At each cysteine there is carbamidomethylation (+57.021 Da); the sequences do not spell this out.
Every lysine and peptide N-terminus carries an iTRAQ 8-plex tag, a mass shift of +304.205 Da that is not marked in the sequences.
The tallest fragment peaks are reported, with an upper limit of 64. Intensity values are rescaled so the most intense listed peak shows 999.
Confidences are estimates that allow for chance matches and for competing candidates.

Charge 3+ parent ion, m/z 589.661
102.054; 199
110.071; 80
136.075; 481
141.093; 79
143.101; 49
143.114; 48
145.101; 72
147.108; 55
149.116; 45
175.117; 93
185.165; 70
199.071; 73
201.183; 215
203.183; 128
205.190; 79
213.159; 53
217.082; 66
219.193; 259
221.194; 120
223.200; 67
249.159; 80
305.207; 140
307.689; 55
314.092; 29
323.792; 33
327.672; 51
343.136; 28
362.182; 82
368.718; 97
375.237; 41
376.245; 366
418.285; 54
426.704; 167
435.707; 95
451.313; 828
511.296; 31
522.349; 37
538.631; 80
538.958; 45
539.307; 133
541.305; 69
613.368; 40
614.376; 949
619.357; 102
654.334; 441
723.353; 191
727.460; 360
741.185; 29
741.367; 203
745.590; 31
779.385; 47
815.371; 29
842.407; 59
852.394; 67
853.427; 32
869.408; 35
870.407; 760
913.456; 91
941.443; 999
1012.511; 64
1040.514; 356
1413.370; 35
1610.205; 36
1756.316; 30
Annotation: 451.313 is y1 +K; 614.376 is y2 +Y; 307.689 is y2^2; 727.460 is y3 +L; 376.245 is b1 +A; 539.307 is b2 +Y; 654.334 is b3 +D; 741.367 is b4 +S; 870.407 is b5 +E; 941.443 is b6 +A; 1040.514 is b7 +V; 723.353 is b4-H2O; 852.394 is b5-H2O; 842.407 is a5; 1012.511 is a7; 185.165 is internal-VL-CO; 199.071 is internal-SE-H2O; 213.159 is internal-VL; 217.082 is internal-SE; 102.054 is imm. E; 136.075 is imm. Y; 305.207 is intact tag
Peptide: AYDSEAVLYK
Assignment confidence: 0.99
Mods: only the fixed ones
Monoisotopic mass: 1765.9712 Da
Backbone bonds with an ion: 9 of 9
Species: Phaeodactylum tricornutum
Order not shown by the fragments: none

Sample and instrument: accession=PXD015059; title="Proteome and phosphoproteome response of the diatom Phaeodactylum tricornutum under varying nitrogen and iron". Organism of origin: Phaeodactylum tricornutum. Conditions of this sample: material: cells. Digestion was done with trypsin. Measurements were performed with LTQ Orbitrap Velos as the instrument.